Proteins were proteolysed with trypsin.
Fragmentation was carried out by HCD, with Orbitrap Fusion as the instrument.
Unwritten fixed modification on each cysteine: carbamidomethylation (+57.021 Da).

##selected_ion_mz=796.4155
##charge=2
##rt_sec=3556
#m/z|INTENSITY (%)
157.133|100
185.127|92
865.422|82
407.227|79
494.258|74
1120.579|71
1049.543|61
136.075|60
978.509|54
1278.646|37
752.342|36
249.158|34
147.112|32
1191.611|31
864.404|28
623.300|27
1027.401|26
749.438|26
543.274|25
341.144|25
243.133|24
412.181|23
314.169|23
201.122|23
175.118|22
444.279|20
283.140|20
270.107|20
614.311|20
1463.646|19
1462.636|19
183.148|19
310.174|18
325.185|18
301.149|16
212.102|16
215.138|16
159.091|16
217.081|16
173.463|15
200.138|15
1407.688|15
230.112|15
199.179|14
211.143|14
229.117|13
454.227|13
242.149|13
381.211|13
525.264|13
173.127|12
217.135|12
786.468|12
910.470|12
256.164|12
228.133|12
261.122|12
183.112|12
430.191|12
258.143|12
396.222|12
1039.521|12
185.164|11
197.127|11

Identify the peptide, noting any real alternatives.
1. ALESAAALLEESPYK (confidence 0.99)

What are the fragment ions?
a2 157.133
b2 185.127
y7 865.422
y3 407.227
y4 494.258
y10 1120.579
y9 1049.543
imm. Y 136.075
y8 978.509
y12 1278.646
y6 752.342
y1 147.112
y11 1191.611
y5 623.300
b6 543.274
LE internal 243.133
b3 314.169
b7 614.311
y2 310.174
SAAA internal 301.149
SAA-H2O internal 212.102
LE-CO internal 215.138
ES internal 217.081
y13 1407.688
SAA internal 230.112
b5-H2O 454.227
b6-H2O 525.264
AAL internal 256.164
PY internal 261.122

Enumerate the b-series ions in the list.
b2, b3, b6 and b7.

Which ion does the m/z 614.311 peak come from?
The peak at m/z 614.311 is assigned to b7, which represents the first 7 residues (ALESAAA), charge 1+.

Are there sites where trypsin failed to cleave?
There are none.